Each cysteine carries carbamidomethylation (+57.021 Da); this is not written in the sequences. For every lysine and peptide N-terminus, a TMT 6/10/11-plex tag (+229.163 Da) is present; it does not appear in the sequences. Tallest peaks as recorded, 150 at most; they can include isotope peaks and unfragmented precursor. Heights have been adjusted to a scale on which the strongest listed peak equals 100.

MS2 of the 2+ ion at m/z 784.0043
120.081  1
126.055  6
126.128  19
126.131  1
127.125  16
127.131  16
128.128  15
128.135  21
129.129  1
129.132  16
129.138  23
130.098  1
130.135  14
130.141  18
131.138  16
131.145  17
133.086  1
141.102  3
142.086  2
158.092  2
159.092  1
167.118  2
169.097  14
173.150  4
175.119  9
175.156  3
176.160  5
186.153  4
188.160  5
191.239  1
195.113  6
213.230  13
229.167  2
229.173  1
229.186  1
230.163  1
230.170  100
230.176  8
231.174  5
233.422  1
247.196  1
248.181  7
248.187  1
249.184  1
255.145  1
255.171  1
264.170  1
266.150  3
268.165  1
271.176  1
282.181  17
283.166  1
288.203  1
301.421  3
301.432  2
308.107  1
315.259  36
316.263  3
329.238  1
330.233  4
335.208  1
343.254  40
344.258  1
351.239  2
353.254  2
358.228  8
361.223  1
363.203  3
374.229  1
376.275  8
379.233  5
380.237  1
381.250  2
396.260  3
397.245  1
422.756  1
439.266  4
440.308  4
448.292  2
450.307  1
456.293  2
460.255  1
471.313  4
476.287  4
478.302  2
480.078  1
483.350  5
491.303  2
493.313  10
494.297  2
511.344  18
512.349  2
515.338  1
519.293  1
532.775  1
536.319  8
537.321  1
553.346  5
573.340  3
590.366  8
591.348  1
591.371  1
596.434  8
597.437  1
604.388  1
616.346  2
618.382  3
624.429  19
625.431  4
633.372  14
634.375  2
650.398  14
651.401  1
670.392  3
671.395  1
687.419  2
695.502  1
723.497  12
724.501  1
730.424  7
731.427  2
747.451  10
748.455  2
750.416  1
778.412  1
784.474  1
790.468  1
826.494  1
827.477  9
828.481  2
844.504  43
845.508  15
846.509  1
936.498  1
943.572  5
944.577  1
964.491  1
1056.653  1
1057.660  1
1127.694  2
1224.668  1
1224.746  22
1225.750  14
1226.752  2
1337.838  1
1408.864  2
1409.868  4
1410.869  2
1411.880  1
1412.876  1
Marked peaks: [(175.119, "y1"), (288.203, "y2"), (456.293, "y4"), (553.346, "y5"), (650.398, "y6"), (747.451, "y7"), (374.229, "y7^2+"), (844.504, "y8"), (422.756, "y8^2+"), (943.572, "y9"), (1056.653, "y10"), (1127.694, "y11"), (1224.746, "y12"), (343.254, "b1"), (440.308, "b2"), (511.344, "b3"), (624.429, "b4"), (723.497, "b5"), (158.092, "y1-17"), (271.176, "y2-17"), (439.266, "y4-17"), (536.319, "y5-17"), (633.372, "y6-17"), (730.424, "y7-17"), (827.477, "y8-17"), (315.259, "a1"), (483.350, "a3"), (596.434, "a4"), (695.502, "a5"), (141.102, "internal-PA-28"), (167.118, "internal-PP-28"), (169.097, "internal-PA"), (195.113, "internal-PP"), (266.150, "internal-PPA"), (282.181, "internal-PAL"), (363.203, "internal-PPPA"), (379.233, "internal-PPAL"), (381.250, "internal-PALV"), (460.255, "internal-PPPPA"), (476.287, "internal-PPPAL"), (478.302, "internal-PALVP"), (573.340, "internal-PPPPAL"), (230.170, "cleaved tag"), (126.128, "tag reporter"), (126.131, "tag reporter"), (127.125, "tag reporter"), (127.131, "tag reporter"), (128.128, "tag reporter"), (128.135, "tag reporter"), (129.129, "tag reporter"), (129.132, "tag reporter"), (129.138, "tag reporter"), (130.135, "tag reporter"), (130.141, "tag reporter"), (131.138, "tag reporter"), (131.145, "tag reporter"), (231.174, "cleaved tag isotope"), (316.263, "a1 isotope"), (344.258, "b1 isotope"), (380.237, "internal-PPAL isotope"), (512.349, "b3 isotope"), (537.321, "y5-17 isotope"), (597.437, "a4 isotope"), (625.431, "b4 isotope"), (634.375, "y6-17 isotope"), (651.401, "y6 isotope"), (724.501, "b5 isotope"), (731.427, "y7-17 isotope"), (748.455, "y7 isotope"), (828.481, "y8-17 isotope"), (845.508, "y8 isotope"), (846.509, "y8 2nd isotope"), (944.577, "y9 isotope"), (1057.660, "y10 isotope"), (1225.750, "y12 isotope"), (1226.752, "y12 2nd isotope")]
Leading candidate: LPALVPPPPPALR
Estimated probability: 99%
Other candidates: none in contention
Mods: only the fixed ones | Calculated mass: 1565.9860 Da | Intensity explained: 81% | Cleavages seen: 11 of 12 | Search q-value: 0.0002 | Protein match: Unconventional myosin-XVIIIa (Myo18a, Q9JMH9) | Neutral mass: 1565.994 Da

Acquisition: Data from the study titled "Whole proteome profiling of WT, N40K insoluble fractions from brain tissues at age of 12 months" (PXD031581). The origin of the sample is Mus musculus. The peptides result from digestion with trypsin. Spectra were acquired by HCD fragmentation; the instrument was Q Exactive HF.